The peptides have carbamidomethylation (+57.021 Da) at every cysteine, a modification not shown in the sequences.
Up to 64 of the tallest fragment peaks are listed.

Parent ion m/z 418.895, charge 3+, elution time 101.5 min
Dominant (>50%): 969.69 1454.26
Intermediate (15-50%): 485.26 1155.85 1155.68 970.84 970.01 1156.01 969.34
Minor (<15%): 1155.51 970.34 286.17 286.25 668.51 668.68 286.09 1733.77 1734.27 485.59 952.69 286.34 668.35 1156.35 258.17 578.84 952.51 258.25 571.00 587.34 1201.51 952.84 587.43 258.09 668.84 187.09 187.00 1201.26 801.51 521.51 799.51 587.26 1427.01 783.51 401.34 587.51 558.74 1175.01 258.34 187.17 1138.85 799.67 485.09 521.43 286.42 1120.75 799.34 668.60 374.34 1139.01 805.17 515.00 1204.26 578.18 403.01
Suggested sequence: VWWDFFVKK
Match confidence: 99%
Formula: C66H87N13O12 | Monoisotopic mass: 1253.6597 Da | Observed mass: 1253.663 Da | Residues the ladder does not order: F6-K9
Identified fragments: y(4) = 521.51; y(5) = 668.51; y(6) = 783.51; y(7) = 969.69; y(7)^2+ = 485.26; y(8) = 1155.85; b(2) = 286.17; b(4) = 587.34

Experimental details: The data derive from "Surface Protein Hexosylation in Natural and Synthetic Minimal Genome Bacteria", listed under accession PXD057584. The study's record names Mycoplasmoides genitalium G37 and Mycoplasma mycoides subsp. capri str. GM12. Experimental condition: strain: JCVI-Syn3A; material: membrane-enriched cell fraction; genotype: synthetic minimal genome; medium: SP4 medium with 3 mg/mL maltose; time: stationary phase; extract: trypsin/Lys-C digest, C18 cleanup. Cleaved with trypsin. Spectrometer: LTQ Orbitrap Velos Pro. Expect fragment mass errors of up to 0.5 m/z.